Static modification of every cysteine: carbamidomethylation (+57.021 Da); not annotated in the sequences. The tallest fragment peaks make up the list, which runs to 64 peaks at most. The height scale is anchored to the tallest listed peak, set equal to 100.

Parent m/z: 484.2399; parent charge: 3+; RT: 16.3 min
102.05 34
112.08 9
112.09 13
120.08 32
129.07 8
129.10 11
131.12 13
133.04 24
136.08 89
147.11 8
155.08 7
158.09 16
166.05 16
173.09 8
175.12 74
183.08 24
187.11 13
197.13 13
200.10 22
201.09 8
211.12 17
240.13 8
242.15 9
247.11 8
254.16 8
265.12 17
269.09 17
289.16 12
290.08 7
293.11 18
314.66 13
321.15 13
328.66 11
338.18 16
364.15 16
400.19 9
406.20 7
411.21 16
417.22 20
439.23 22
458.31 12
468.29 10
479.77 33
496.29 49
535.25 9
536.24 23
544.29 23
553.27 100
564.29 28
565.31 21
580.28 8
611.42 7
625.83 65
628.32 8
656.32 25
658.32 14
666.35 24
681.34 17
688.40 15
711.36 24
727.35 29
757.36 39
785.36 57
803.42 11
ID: (+26.02)-ARLECEINTYR
How sure: more likely than not
Other possibilities: -
Annotated peaks:
102.05 34 immonium E
112.08 9 unknown
112.09 13 immonium R-NH3
120.08 32 unknown
129.07 8 unknown
129.10 11 unknown
131.12 13 unknown
133.04 24 immonium C(cam)
136.08 89 immonium Y
147.11 8 unknown
155.08 7 unknown
158.09 16 y1-NH3
166.05 16 unknown
173.09 8 unknown
175.12 74 y1
183.08 24 unknown
187.11 13 unknown
197.13 13 unknown
200.10 22 unknown
201.09 8 unknown
211.12 17 unknown
240.13 8 b4-NH3^2
242.15 9 unknown
247.11 8 TY-H2O internal
254.16 8 b2
265.12 17 TY internal
269.09 17 unknown
289.16 12 unknown
290.08 7 EC internal
293.11 18 unknown
314.66 13 unknown
321.15 13 y2-NH3
328.66 11 b5^2
338.18 16 y2
364.15 16 unknown
400.19 9 unknown
406.20 7 unknown
411.21 16 unknown
417.22 20 unknown
439.23 22 y3
458.31 12 unknown
468.29 10 a4
479.77 33 unknown
496.29 49 b4
535.25 9 unknown
536.24 23 y4-NH3
544.29 23 unknown
553.27 100 y4
564.29 28 unknown
565.31 21 unknown
580.28 8 unknown
611.42 7 unknown
625.83 65 unknown
628.32 8 a5
656.32 25 b5
658.32 14 unknown
666.35 24 y5
681.34 17 unknown
688.40 15 unknown
711.36 24 unknown
727.35 29 unknown
757.36 39 a6
785.36 57 b6
803.42 11 unknown

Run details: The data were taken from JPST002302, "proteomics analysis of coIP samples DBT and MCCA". The specimen is from Mus musculus. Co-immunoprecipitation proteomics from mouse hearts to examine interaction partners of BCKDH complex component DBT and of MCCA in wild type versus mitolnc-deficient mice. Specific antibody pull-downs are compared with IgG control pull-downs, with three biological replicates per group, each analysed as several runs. Sample conditions: genotype: wild type; treatment: anti-MCCA antibody pull-down. Digestion of the proteins employed trypsin. The measurements used Q Exactive as the mass spectrometer and HCD for fragmentation.